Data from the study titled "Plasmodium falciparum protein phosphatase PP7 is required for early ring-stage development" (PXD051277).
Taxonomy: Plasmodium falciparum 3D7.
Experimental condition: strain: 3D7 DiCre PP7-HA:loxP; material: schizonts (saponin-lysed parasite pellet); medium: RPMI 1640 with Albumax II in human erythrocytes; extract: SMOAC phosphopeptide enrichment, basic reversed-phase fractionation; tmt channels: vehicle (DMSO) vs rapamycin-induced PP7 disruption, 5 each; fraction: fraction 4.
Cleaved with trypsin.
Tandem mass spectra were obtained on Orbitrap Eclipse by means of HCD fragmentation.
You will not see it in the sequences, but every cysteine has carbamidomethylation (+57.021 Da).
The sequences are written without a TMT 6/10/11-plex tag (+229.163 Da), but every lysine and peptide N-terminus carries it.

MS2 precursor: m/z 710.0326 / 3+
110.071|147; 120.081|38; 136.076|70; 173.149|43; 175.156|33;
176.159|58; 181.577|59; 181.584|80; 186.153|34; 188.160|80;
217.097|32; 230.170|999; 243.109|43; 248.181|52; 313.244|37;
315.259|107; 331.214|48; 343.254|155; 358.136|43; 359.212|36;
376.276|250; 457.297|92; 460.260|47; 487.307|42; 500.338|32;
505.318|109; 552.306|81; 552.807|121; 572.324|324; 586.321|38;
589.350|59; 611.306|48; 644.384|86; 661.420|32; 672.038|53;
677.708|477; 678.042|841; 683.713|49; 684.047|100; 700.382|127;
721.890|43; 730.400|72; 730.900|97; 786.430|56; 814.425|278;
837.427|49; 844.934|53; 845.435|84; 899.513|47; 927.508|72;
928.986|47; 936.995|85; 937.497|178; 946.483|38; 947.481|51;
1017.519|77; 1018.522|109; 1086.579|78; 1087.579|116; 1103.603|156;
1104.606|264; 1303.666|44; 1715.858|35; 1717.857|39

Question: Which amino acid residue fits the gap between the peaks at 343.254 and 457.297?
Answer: It works out to 114.043, which fits asparagine (N) (residue mass 114.043).

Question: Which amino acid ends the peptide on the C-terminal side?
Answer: That is lysine (K).

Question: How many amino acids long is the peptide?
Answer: A total of 13 residues.

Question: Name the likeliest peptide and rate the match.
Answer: INDQNIPS(ph)FEREK
ID confidence: secure

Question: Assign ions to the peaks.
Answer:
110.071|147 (unassigned); 120.081|38 (immonium F); 136.076|70 (unassigned); 173.149|43 (unassigned); 175.156|33 (unassigned);
176.159|58 (unassigned); 181.577|59 (unassigned); 181.584|80 (unassigned); 186.153|34 (unassigned); 188.160|80 (unassigned);
217.097|32 (unassigned); 230.170|999 (whole tag); 243.109|43 (unassigned); 248.181|52 (unassigned); 313.244|37 (unassigned);
315.259|107 (a1+); 331.214|48 (y3++); 343.254|155 (b1+); 358.136|43 (internal NDQ); 359.212|36 (unassigned);
376.276|250 (y1+); 457.297|92 (b2+); 460.260|47 (y5-H2O++); 487.307|42 (y2-H2O+); 500.338|32 (unassigned);
505.318|109 (y2+); 552.306|81 (y7-H3PO4++); 552.807|121 (unassigned); 572.324|324 (b3+); 586.321|38 (unassigned);
589.350|59 (unassigned); 611.306|48 (unassigned); 644.384|86 (unassigned); 661.420|32 (y3+); 672.038|53 (unassigned);
677.708|477 (unassigned); 678.042|841 (unassigned); 683.713|49 (unassigned); 684.047|100 (unassigned); 700.382|127 (b4+);
721.890|43 (unassigned); 730.400|72 (unassigned); 730.900|97 (unassigned); 786.430|56 (a5+); 814.425|278 (b5+);
837.427|49 (unassigned); 844.934|53 (unassigned); 845.435|84 (unassigned); 899.513|47 (a6+); 927.508|72 (b6+);
928.986|47 (unassigned); 936.995|85 (unassigned); 937.497|178 (unassigned); 946.483|38 (unassigned); 947.481|51 (unassigned);
1017.519|77 (unassigned); 1018.522|109 (unassigned); 1086.579|78 (unassigned); 1087.579|116 (unassigned); 1103.603|156 (y7-H3PO4+);
1104.606|264 (unassigned); 1303.666|44 (unassigned); 1715.858|35 (unassigned); 1717.857|39 (unassigned)